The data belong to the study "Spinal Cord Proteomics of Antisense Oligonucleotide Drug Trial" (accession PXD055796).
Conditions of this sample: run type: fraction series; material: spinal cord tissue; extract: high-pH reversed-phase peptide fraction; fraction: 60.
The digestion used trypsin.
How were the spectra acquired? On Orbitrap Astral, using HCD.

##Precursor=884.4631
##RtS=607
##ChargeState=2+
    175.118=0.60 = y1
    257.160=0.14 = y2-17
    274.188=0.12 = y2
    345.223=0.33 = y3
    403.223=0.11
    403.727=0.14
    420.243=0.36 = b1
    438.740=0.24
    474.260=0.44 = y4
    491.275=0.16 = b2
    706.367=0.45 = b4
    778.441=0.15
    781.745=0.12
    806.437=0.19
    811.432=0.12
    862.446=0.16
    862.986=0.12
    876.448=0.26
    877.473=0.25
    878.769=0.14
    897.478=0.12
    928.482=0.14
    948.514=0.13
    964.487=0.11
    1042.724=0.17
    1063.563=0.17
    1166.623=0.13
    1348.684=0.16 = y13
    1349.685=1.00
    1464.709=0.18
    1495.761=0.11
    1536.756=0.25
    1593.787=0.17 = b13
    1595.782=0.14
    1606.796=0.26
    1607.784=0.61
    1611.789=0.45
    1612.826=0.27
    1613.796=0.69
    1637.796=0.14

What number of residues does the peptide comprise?
Peptide length = 14 residues.

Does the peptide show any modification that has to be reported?
Yes, as follows: a TMTpro tag on the N-terminus.

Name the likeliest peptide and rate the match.
(+304.21)-DATNVAAAFEEAVR
Confidence: 99%

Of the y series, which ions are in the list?
y1, y2, y3, y4 and y13.

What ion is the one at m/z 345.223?
m/z 345.223, ion y3, the last 3 residues (AVR), charge 1+.